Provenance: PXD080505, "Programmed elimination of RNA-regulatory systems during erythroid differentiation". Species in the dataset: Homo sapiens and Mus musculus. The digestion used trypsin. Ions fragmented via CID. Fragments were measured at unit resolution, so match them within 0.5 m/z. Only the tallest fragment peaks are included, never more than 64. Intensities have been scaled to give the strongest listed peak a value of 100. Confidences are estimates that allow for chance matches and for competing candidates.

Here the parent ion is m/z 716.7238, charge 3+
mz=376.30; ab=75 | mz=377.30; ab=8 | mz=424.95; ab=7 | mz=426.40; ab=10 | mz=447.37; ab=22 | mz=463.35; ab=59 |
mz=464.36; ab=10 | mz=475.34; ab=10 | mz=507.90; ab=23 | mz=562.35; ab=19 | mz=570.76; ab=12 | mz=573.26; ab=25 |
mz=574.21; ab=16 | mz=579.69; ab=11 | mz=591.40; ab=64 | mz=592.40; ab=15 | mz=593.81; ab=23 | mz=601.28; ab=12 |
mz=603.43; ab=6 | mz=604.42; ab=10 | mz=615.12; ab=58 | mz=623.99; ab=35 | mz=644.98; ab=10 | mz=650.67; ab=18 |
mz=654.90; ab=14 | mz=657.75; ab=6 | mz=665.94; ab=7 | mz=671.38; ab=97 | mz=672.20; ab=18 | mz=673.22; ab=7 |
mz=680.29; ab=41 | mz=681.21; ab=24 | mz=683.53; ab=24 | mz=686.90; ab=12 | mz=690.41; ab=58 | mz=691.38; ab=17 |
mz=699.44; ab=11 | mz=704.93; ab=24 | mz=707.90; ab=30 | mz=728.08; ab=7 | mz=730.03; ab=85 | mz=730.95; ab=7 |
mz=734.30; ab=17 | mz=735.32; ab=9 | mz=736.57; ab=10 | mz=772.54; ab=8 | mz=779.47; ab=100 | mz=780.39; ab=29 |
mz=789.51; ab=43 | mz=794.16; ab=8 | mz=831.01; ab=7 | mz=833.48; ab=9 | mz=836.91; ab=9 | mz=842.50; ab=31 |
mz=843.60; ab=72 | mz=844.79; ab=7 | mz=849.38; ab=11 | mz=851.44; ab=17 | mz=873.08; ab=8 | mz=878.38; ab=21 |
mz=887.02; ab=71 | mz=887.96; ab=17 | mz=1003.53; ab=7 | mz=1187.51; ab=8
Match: [TMT6plex]-YYSAHYMTLVVQSK[TMT6plex]
Estimated confidence: 99%
Modified residues: a TMT 6/10/11-plex tag on the N-terminus and a TMT 6/10/11-plex tag on K14; Calculated mass: 2147.1491 Da; Error: +0.2 ppm; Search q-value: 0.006; Taxon: Mus musculus; Residues the ladder does not order: Y1-H5
Annotated peaks: 376.30 (y(1)) | 463.35 (y(2)) | 591.40 (y(3)) | 690.41 (y(4)) | 789.51 (y(5)) | 1003.53 (y(7)) | 851.44 (b(5)) | 426.40 (b(5)^2+) | 507.90 (b(6)^2+) | 573.26 (b(7)^2+) | 623.99 (b(8)^2+) | 680.29 (b(9)^2+) | 730.03 (b(10)^2+) | 779.47 (b(11)^2+) | 843.60 (b(12)^2+) | 887.02 (b(13)^2+) | 772.54 (y(5)-NH3) | 833.48 (b(5)-H2O) | 671.38 (b(9)-H2O^2+) | 377.30 (y(1) iso1) | 464.36 (y(2) iso1) | 592.40 (y(3) iso1) | 691.38 (y(4) iso1)